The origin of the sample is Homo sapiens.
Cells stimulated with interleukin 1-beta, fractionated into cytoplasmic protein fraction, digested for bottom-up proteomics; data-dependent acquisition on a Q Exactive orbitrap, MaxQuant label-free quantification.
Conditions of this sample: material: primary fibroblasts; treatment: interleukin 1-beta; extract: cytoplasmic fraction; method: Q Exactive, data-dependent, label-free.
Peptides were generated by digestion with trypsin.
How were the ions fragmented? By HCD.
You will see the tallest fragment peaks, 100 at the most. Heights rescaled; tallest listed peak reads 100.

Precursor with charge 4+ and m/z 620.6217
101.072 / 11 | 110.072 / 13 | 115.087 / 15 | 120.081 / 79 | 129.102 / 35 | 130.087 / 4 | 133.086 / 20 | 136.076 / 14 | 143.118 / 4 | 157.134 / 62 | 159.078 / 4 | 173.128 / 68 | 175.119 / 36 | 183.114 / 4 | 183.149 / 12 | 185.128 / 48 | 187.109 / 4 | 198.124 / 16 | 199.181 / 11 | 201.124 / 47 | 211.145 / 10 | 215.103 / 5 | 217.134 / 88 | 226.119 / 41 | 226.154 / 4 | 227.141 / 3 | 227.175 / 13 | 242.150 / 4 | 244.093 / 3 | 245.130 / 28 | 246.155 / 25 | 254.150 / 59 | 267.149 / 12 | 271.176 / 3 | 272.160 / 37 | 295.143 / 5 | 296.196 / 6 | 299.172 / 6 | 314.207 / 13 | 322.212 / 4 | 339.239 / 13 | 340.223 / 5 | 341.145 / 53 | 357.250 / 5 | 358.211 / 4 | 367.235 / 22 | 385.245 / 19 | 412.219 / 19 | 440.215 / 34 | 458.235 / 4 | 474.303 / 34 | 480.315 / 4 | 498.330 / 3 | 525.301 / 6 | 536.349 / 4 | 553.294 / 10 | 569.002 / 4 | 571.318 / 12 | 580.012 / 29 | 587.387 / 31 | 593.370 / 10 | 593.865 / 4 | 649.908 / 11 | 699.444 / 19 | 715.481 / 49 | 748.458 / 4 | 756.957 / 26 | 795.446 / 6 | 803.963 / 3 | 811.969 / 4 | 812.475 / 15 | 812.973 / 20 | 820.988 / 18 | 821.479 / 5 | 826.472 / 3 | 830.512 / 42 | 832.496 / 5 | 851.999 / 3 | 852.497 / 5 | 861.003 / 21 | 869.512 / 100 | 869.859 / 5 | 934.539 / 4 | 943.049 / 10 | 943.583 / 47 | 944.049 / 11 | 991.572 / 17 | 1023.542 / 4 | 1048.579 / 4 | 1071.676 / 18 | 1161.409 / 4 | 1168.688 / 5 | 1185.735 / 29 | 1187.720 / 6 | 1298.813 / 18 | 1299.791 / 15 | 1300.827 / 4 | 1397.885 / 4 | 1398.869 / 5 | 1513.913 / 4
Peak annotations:
175.119	y1 +R
474.303	y4 +SVL
587.387	y5 +L
715.481	y6 +K
830.512	y7 +D
943.583	y8 +L
1071.676	y9 +K
536.349	y9 2+
1185.735	y10 +N
593.370	y10 2+
1298.813	y11 +I
649.908	y11 2+
1397.885	y12 +V
699.444	y12 2+
756.957	y13 2+ +D
820.988	y14 2+ +Q
869.512	y15 2+ +P
580.012	y15 3+
943.049	y16 2+ +F
991.572	y17 2+ +P
185.128	b2 +LA
272.160	b3 +S
385.245	b4 +L
498.330	b5 +L
271.176	y2-NH3
812.475	y14-NH3 2+
861.003	y15-NH3 2+
934.539	y16-NH3 2+
254.150	b3-H2O
367.235	b4-H2O
480.315	b5-H2O
157.134	a2
357.250	a4
159.078	AS internal
173.128	SL-CO internal
183.114	SL-H2O internal
183.149	LP-CO internal
187.109	SV internal
198.124	PQ-CO internal
199.181	LL-CO internal
201.124	SL internal
211.145	LP internal
215.103	DV internal
217.134	PF-CO internal
226.119	PQ internal
227.175	LL internal
244.093	QD internal
245.130	PF internal
296.196	SLL-H2O internal
314.207	SLL internal
341.145	PQD internal
358.211	LPF internal
440.215	PQDV internal
553.294	PQDVI internal
101.072	Imm-Q
120.081	Imm-F
812.973	y14-NH3 2+ 13C
Potential peptides: {"LASLLPFPQDVINKLDKLSVLR": 0.99}
Mass error: +0.1 ppm; Source protein: Aryl hydrocarbon receptor (AHR, P35869); Protein positions: 50-71; Organism: Homo sapiens; Neutral mass: 2478.458 Da; Order not shown by the fragments: L1-A2, S19-L21